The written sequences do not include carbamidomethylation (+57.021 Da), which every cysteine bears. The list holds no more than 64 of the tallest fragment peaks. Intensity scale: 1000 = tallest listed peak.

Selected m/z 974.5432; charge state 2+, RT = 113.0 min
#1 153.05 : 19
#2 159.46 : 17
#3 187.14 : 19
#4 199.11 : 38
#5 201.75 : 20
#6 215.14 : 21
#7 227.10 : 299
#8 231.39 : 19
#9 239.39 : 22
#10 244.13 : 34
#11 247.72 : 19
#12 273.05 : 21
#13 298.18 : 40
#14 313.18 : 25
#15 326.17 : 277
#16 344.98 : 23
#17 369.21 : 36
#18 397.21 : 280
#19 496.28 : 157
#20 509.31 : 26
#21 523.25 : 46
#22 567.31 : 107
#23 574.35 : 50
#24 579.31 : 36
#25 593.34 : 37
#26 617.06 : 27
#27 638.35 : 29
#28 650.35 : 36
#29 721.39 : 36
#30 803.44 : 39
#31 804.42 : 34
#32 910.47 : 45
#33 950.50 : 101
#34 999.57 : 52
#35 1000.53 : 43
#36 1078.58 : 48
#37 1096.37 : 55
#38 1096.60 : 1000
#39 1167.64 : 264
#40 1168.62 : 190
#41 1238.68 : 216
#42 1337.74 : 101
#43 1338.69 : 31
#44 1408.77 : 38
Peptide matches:
1. TIPEVAVAAPPVNDSLQVK, very strong, 99%
Mods: none; Elemental formula: C87H146N22O28; Calculated monoisotopic mass: 1947.0677 Da; Error: +2.1 ppm; Backbone bonds with an ion: 9 of 18; Source protein: Peptidase, M16 family (Bd1078, Q6MNZ4); Residues: 258-276; Neutral mass: 1947.072 Da
Peak annotations:
* 574.35 = y5
* 803.44 = y7 +ND
* 999.57 = y9 +PV
* 1096.60 = y10 +P
* 1167.64 = y11 +A
* 1238.68 = y12 +A
* 1337.74 = y13 +V
* 1408.77 = y14 +A
* 215.14 = b2 +TI
* 1078.58 = y10-H2O
* 593.34 = b6-H2O
* 187.14 = a2
* 199.11 = int(PE-CO)
* 227.10 = int(PE)
* 326.17 = int(PEV)
* 397.21 = int(PEVA)
* 496.28 = int(PEVAV)
* 523.25 = int(PPVND)
* 567.31 = int(PEVAVA)

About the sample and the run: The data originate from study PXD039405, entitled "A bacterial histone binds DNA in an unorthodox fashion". Sample conditions: organism: Bdellovibrio bacteriovorus; material: cells; extract: whole cell extract; method: Q Exactive, HCD, 120 min gradient. Proteolytic enzyme: trypsin. Fragmented using HCD.